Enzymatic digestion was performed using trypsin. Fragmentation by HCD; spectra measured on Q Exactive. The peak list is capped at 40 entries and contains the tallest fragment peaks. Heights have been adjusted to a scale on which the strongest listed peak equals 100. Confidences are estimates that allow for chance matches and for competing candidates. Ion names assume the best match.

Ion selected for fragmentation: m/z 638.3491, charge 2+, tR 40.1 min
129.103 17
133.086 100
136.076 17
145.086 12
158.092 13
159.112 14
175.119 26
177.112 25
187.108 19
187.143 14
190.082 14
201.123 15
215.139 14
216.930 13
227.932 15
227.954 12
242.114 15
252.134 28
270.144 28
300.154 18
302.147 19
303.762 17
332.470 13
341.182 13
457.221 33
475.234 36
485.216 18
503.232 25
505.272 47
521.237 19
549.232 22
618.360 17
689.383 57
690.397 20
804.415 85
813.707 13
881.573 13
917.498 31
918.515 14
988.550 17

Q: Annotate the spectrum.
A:
175.119 y1 +R
505.272 y5
618.360 y6 +I
689.383 y7 +A
804.415 y8 +D
917.498 y9 +I
988.550 y10 +A
187.108 b2 +VS
158.092 y1-17
302.147 y3-17
270.144 b3-18
341.182 b4-18
159.112 a2
201.123 IS internal
300.154 AID internal

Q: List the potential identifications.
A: {"VSTAIDAISVSGR": "confident"}

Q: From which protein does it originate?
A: Prominin, isoform D (prom, B7YZQ3), residues 618 to 630.

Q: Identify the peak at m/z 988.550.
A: m/z 988.550 = y10; the last 10 residues (AIDAISVSGR), charge 1+.